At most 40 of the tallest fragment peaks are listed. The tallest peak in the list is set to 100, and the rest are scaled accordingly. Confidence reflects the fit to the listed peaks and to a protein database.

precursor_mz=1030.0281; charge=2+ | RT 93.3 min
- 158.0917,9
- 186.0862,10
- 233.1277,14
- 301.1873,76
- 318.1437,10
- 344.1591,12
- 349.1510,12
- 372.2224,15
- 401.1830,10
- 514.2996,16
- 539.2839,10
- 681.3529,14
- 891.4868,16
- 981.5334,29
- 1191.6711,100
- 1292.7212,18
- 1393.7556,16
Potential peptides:
1. NAYGPYTTPLPAEAVAAAPGK (confidence 90%)
Molecular formula: C94H143N23O29
Calculated monoisotopic mass: 2058.0422 Da
Bond coverage: 9 of 20
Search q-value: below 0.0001
Protein's organism: Chlamydomonas reinhardtii
Measured neutral mass: 2058.042 Da
Residues whose order the peaks leave open: N1-A2, G4-Y6, P9-L10, P11-V15, P19-K21
Peak assignments:
mz,ion
1191.6711,y13
301.1873,y3
981.5334,y11
1292.7212,y14
514.2996,y6
1393.7556,y15
372.2224,y4
349.1510,b3
539.2839,PAEAVA internal
186.0862,b2
318.1437,YGP internal
158.0917,a2

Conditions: The sample originates from Chlamydomonas reinhardtii. Experimental condition: material: soluble secretome of mating gametes; extract: SDS-PAGE gel slice, tryptic digest. Digestion protease: trypsin. The mass spectrometer was Orbitrap Fusion.